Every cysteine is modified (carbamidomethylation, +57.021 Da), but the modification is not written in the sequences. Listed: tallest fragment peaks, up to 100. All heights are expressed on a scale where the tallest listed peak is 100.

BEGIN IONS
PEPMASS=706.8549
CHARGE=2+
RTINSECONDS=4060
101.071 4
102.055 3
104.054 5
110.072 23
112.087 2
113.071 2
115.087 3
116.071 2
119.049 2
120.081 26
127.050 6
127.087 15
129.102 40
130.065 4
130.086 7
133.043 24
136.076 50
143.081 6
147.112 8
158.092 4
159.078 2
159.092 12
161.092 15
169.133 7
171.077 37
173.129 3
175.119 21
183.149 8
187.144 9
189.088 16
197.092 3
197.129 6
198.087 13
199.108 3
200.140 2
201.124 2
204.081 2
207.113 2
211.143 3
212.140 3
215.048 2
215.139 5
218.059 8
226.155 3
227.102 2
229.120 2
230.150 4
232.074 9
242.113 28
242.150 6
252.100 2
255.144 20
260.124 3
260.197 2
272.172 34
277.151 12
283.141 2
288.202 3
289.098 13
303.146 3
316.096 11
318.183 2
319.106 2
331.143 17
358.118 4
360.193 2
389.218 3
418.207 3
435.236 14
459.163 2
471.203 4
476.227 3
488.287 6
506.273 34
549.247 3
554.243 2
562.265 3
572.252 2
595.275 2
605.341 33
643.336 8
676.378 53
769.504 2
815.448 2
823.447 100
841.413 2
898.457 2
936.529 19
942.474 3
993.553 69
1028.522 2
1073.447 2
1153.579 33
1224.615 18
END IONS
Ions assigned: 175.119 y1 +R | 272.172 y2 +P | 435.236 y3 +Y | 506.273 y4 +A | 605.341 y5 +V | 676.378 y6 +A | 823.447 y7 +F | 936.529 y8 +L | 993.553 y9 +G | 1153.579 y10 +C | 1224.615 y11 +A | 189.088 b2 +TS | 260.124 b3 +A | 158.092 y1-NH3 | 255.144 y2-NH3 | 418.207 y3-NH3 | 171.077 b2-H2O | 242.113 b3-H2O | 459.163 b5-H2O | 572.252 b6-H2O | 161.092 a2 | 159.078 int SA | 204.081 int AC-CO | 218.059 int CG | 232.074 int AC | 242.150 int AVA | 289.098 int ACG | 318.183 int GLF | 319.106 int SAC | 331.143 int CGL | 389.218 int GLFA | 112.087 R-NH3 immonium | 120.081 F immonium | 133.043 C(cam) immonium | 136.076 Y immonium
Plausible peptides: {"TSACGLFAVAYPR": "secure, 99%"}
Calculated monoisotopic mass: 1411.6918 Da | Error: +2.4 ppm | Matched intensity: 70% | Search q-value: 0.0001 | Protein: Phosphatase PP2A regulatory subunit A/Splicing factor 3B subunit 1-like HEAT repeat domain-containing protein (DPMN_058194, A0A9D4C1Q3) | Location: 187-199 | Order taken from the database: T1-S2

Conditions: Source species: Dreissena polymorpha. For digestion, trypsin was used. The experiment used Q Exactive HF as its mass spectrometer.